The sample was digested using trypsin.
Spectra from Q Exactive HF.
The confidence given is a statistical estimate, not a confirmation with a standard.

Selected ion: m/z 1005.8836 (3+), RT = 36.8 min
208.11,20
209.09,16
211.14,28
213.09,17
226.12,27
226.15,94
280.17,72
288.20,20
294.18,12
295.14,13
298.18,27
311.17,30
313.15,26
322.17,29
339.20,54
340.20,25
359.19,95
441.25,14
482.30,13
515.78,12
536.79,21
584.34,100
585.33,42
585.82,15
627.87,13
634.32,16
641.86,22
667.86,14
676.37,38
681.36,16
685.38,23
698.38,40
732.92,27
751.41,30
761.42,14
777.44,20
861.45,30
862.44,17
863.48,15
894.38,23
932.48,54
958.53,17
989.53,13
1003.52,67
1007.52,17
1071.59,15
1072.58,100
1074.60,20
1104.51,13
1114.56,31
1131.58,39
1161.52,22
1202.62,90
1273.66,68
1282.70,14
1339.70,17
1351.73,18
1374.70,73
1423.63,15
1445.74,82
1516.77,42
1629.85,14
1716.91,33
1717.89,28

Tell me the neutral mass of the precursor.
3014.629 Da, from (m/z − 1.00728) × 3.

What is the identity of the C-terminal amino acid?
Lysine [K].

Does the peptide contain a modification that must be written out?
No reportable modification.

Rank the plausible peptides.
QPLPSQKPVNPLSLAATAAQAAYNPKPDK
How sure: 99%
Runners-up: none in contention

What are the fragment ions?
m/z 359.19: y3
m/z 584.34: y5
m/z 698.38: y6
m/z 861.45: y7
m/z 932.48: y8
m/z 1003.52: y9
m/z 1131.58: y10
m/z 1202.62: y11
m/z 1273.66: y12
m/z 1374.70: y13
m/z 1445.74: y14
m/z 1516.77: y15
m/z 1629.85: y16
m/z 1716.91: y17
m/z 226.12: b2
m/z 339.20: b3
m/z 681.36: y6-17
m/z 1114.56: y10-17
m/z 208.11: b2-18
m/z 209.09: b2-17
m/z 322.17: b3-17
m/z 634.32: b6-17
m/z 958.53: b9-17
m/z 1071.59: b10-18
m/z 1072.58: b10-17
m/z 536.79: b10-17^2+
m/z 1282.70: b12-17
m/z 641.86: b12-17^2+
m/z 685.38: b13-17^2+
m/z 777.44: b15-17^2+
m/z 863.48: b17-17^2+
m/z 211.14: PL internal
m/z 213.09: PD internal
m/z 226.15: KP internal
m/z 280.17: LPS-18 internal
m/z 295.14: PSQ-18 internal
m/z 298.18: LPS internal
m/z 311.17: PVN internal
m/z 313.15: PSQ internal
m/z 340.20: NPK internal
m/z 441.25: PSQK internal
m/z 482.30: PLSLA internal